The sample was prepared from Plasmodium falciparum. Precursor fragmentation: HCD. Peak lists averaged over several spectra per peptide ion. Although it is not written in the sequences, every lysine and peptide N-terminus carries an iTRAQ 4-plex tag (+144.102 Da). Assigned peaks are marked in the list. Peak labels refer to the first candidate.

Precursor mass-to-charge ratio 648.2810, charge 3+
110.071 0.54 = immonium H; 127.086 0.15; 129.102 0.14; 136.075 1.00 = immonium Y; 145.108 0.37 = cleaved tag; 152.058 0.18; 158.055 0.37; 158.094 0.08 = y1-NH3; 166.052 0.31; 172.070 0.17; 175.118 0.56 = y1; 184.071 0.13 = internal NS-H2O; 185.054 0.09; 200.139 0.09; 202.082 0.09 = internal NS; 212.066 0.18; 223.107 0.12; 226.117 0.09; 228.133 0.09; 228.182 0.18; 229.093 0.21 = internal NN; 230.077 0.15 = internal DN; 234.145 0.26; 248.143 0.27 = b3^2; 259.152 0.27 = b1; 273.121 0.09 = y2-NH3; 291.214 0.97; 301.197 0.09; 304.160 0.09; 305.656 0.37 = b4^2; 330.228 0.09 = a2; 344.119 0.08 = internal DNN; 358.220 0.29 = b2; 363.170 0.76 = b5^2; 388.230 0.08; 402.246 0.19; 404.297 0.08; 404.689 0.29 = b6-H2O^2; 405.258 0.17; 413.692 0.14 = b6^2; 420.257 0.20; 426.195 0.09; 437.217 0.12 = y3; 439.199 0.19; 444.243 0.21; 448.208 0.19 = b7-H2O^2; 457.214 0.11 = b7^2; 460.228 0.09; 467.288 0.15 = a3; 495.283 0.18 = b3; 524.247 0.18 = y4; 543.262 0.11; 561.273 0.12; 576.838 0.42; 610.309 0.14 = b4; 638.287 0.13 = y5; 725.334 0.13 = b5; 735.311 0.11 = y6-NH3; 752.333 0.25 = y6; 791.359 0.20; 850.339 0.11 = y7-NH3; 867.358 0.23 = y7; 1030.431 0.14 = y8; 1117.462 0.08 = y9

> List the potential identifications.
NVHDDTSYDNNSFDR
Estimated confidence: 99%
Other contenders: none

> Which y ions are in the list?
y1, y3, y4, y5, y6, y7, y8 and y9.

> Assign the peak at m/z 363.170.
The ion b5^2 gives the peak at m/z 363.170; it corresponds to the first 5 residues (NVHDD), charge 2+.

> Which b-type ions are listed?
b1, b2, b3, b4, b5, b6 and b7.